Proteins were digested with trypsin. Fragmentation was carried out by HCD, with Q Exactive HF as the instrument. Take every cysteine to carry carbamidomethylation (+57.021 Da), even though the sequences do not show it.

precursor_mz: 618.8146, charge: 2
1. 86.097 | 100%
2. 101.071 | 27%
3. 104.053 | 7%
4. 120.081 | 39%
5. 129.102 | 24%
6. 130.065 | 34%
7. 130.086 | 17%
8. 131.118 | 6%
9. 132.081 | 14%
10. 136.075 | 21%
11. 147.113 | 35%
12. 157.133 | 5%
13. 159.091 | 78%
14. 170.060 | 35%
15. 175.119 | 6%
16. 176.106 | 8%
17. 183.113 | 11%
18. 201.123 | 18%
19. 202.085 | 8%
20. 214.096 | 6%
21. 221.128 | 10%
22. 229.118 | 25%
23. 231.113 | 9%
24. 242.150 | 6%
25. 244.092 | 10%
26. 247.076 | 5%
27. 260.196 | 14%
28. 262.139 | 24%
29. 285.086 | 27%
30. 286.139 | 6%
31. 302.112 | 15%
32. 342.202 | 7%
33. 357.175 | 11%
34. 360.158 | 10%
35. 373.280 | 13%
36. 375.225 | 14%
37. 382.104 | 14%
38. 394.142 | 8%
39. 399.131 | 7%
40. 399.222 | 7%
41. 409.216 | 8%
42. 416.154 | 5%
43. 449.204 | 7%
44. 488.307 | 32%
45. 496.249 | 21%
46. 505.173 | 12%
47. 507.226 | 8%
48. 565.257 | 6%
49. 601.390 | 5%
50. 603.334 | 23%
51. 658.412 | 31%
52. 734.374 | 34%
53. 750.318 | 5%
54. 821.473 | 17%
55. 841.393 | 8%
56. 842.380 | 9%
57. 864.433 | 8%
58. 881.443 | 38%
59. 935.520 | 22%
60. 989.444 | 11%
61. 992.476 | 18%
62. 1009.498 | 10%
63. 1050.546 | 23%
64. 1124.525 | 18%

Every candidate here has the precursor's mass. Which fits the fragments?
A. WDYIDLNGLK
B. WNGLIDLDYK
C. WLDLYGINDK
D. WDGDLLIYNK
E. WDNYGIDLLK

The peptide is WDNYGIDLLK (E). The counts of b and y ions that match are 5 for A, 2 for B, 3 for C, 4 for D and 11 for E.

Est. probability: 99%
Matched peaks:
147.113	y(1)
260.196	y(2)
373.280	y(3)
488.307	y(4)
601.390	y(5)
658.412	y(6)
821.473	y(7)
935.520	y(8)
1050.546	y(9)
302.112	b(2)
416.154	b(3)
129.102	y(1)-H2O
130.086	y(1)-NH3
399.131	b(3)-NH3
286.139	int. GID
342.202	int. IDL
399.222	int. GIDL
449.204	int. YGID
86.097	immonium L/I
136.075	immonium Y
159.091	immonium W
Likely also present: LDQFMDLIDK (2+), giving b(2) 229.118, y(2) 262.139, b(3) 357.175, y(3) 375.225, y(5) 603.334, y(6) 734.374, y(7) 881.443, y(8) 1009.498, y(9) 1124.525